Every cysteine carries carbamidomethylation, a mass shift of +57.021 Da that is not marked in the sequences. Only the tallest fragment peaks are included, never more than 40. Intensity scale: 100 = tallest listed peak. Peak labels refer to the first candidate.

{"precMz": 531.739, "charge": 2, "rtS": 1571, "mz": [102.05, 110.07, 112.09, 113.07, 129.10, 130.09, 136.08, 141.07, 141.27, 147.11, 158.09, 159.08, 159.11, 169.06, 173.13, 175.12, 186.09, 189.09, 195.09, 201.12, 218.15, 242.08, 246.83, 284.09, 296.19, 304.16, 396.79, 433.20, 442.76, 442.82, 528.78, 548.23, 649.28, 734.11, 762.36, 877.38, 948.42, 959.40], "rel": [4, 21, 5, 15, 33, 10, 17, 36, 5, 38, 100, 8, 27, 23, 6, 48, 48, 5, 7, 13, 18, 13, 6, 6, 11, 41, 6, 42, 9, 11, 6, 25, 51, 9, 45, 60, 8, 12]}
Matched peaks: 175.12 (y1 +R), 304.16 (y2 +E), 433.20 (y3 +E), 548.23 (y4 +D), 649.28 (y5 +T), 762.36 (y6 +L), 877.38 (y7 +D), 948.42 (y8 +A), 186.09 (b2 +NA), 169.06 (b2-NH3), 284.09 (b3-NH3), 158.09 (a2), 102.05 (immonium E), 112.09 (immonium R-NH3)
Best match: NADLTDEER
Probability correct: 99%
Lower-ranked matches: nothing close
PTMs: none | Calculated mass: 1061.4625 Da | Backbone bonds with an ion: 8 of 8 | Source protein: Ribosome-binding ATPase YchF (ychF, A0AA87NRC4) | Protein positions: 183-191 | Neutral mass: 1061.463 Da | Stretches of unproven order: none

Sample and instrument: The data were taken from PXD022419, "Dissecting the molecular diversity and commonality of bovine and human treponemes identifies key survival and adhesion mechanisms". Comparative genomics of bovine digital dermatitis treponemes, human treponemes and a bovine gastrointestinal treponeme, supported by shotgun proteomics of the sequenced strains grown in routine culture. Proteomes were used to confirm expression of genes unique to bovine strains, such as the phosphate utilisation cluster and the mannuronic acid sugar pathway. The sample: material: cell pellet. The protease used was trypsin. MS/MS acquired on Q Exactive.